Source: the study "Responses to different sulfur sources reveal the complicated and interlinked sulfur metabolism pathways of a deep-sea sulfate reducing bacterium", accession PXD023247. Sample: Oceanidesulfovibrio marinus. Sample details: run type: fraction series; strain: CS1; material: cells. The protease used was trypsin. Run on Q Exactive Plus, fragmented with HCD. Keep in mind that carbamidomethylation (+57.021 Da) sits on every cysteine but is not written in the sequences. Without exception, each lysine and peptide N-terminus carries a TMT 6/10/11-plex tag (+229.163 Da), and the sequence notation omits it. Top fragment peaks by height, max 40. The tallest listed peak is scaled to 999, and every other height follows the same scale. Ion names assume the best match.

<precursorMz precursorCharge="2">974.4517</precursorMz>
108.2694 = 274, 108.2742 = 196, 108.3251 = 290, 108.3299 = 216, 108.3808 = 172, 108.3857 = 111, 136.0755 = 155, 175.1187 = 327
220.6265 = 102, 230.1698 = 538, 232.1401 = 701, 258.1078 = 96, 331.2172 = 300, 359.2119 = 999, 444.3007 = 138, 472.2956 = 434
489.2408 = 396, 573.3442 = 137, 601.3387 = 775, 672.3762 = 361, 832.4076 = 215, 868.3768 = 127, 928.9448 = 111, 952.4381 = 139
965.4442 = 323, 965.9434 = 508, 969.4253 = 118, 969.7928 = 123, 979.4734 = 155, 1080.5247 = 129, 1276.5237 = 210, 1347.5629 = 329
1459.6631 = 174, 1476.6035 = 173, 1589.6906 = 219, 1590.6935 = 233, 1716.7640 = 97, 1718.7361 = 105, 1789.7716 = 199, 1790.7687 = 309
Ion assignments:
175.1187,y1 +R
232.1401,y2 +G
489.2408,y4 +QE
868.3768,y7 +SYE
969.4253,y8 +T
1276.5237,y10 +CF
1347.5629,y11 +A
1476.6035,y12 +E
1589.6906,y13 +L
359.2119,b1 +E
472.2956,b2 +L
601.3387,b3 +E
672.3762,b4 +A
832.4076,b5 +C
979.4734,b6 +F
1080.5247,b7 +T
1459.6631,b10 +SYE
1716.7640,b12 +QE
331.2172,a1
444.3007,a2
573.3442,a3
965.4442,precursor-H2O^2
965.9434,precursor-NH3^2
258.1078,int(EQ)
136.0755,Imm-Y
230.1698,whole tag
1590.6935,y13 isotope
Peptide matches: {"ELEACFTSYEQEGR": 0.99}
Modifications: only the fixed ones; Monoisotopic mass: 1946.8883 Da; Error: +0.3 ppm; Matched intensity: 78%; Bond coverage: 10 of 13; From protein: Uncharacterized protein (E8L03_14675, A0ABX6NHJ4); Species: Oceanidesulfovibrio marinus; Neutral mass: 1946.889 Da; Order taken from the database: S8-E10, Q11-E12